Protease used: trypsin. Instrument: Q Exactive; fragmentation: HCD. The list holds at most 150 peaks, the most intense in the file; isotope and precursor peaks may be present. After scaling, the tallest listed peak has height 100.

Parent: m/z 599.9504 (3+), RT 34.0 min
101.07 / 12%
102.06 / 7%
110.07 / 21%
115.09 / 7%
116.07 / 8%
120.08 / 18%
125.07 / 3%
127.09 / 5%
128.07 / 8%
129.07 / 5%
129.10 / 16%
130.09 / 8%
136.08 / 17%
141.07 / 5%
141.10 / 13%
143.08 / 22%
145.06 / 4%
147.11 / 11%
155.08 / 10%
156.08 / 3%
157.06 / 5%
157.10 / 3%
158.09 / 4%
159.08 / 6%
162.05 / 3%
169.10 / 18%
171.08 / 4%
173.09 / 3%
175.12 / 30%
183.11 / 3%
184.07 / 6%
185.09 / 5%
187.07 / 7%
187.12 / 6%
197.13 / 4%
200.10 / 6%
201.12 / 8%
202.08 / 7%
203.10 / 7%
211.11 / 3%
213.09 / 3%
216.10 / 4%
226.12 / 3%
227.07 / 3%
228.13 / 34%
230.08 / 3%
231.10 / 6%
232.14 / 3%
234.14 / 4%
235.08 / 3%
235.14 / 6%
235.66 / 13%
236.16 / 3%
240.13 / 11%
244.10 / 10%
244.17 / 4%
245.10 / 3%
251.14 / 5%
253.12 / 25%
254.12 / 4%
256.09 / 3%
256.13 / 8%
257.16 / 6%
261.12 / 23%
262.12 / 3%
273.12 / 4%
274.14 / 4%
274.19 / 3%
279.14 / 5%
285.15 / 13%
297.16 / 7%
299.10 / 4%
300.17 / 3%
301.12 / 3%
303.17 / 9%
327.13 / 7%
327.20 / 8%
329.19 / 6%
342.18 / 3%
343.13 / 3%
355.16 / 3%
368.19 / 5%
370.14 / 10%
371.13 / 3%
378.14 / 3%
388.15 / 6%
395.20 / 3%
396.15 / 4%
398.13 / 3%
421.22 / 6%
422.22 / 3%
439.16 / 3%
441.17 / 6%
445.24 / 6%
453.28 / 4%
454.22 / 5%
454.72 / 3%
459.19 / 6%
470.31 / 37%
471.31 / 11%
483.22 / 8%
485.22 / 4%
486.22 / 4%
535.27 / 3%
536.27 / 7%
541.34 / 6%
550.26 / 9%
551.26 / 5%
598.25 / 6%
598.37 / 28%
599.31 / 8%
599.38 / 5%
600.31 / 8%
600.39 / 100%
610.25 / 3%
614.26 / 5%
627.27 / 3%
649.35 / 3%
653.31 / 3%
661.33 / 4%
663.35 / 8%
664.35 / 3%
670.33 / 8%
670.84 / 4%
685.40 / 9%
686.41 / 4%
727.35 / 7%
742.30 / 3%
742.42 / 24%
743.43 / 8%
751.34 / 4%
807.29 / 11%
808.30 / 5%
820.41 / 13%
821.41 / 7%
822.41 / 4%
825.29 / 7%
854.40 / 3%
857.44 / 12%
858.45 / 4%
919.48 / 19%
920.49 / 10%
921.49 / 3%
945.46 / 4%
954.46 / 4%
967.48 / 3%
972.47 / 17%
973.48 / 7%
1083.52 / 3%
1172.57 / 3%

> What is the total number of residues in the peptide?
19 residues in total.

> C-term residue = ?
That is arginine (R).

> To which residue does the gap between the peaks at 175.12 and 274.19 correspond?
Spacing 99.07 -> valine (V), residue mass 99.07.

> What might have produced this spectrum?
#1 ADNSAPAAQDDGSGAPVVR | 0.99

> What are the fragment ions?
mz,ion
175.12,y1
274.19,y2
470.31,y4
235.66,y4++
541.34,y5
685.40,y7
742.42,y8
857.44,y9
972.47,y10
670.33,y14++
187.07,b2
301.12,b3
388.15,b4
459.19,b5
627.27,b7
158.09,y1-NH3
257.16,y2-NH3
453.28,y4-NH3
954.46,y10-H2O
1083.52,y11-NH3
661.33,y14-H2O++
370.14,b4-H2O
371.13,b4-NH3
441.17,b5-H2O
610.25,b7-NH3
159.08,a2
273.12,a3
184.07,int(GSG-H2O)
202.08,int(GSG)
226.12,int(GAP)
240.13,int(APA)
256.13,int(SAP)
368.19,int(PAAQ)
483.22,int(PAAQD)
101.07,imm Q
236.16,y4++ 13C
471.31,y4 13C
670.84,y14++ 13C
686.41,y7 13C
743.43,y8 13C
858.45,y9 13C
973.48,y10 13C

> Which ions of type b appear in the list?
b2, b3, b4, b5 and b7.

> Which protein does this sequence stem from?
Chromodomain-helicase-DNA-binding protein Mi-2 homolog (Mi-2, O97159), residues 325 to 343 (shared; other genes: 1).

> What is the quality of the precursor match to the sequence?
m/z calculated: 599.9502. Resulting error: +0.3 ppm.

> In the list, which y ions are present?
y1, y2, y4, y5, y7, y8, y9, y10 and y14.